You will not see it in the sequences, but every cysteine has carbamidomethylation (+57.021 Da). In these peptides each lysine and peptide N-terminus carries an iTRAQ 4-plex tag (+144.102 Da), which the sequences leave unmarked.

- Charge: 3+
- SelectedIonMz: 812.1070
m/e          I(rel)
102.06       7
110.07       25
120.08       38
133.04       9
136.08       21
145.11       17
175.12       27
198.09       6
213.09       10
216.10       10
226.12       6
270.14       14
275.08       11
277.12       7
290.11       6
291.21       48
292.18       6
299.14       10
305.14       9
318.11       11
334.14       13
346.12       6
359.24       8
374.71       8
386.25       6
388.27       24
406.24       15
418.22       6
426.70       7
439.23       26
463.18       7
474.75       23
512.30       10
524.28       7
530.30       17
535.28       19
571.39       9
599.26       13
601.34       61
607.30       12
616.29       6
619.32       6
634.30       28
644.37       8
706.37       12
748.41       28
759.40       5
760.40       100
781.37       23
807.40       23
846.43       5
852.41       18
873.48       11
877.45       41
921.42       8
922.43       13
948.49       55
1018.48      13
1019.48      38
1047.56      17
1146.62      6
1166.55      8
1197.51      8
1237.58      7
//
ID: INSAAFEAVVVTNTIPQEDK (99%)
Molecular formula: C102[13C]6H176N26[15N]2O35
Calculated mass: 2433.2995 Da
Matched intensity: 48%
Bond coverage: 12 of 19
Species: Mus musculus
Precursor neutral mass: 2433.299 Da
Order not shown by the fragments: I1-A4, V11-T14, P16-Q17
Marked peaks: 102.06: Imm-E | 120.08: Imm-F | 145.11: tag ion | 198.09: internal-TN-H2O | 216.10: internal-TN | 226.12: internal-PQ | 277.12: internal-FE | 291.21: y1 | 406.24: y2 | 512.30: b4-H2O | 530.30: b4 | 535.28: y3 | 601.34: b5 | 748.41: b6 | 760.40: y5 | 873.48: y6 | 877.45: b7 | 948.49: b8 | 1047.56: b9 | 1146.62: b10

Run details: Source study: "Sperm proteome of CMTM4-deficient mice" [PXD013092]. Species: Mus musculus. Recorded for this sample: material: sperm; itraq mix: Cmtm4 knockout and wild type. Protein digestion was performed with trypsin. The measurements were made on Q Exactive.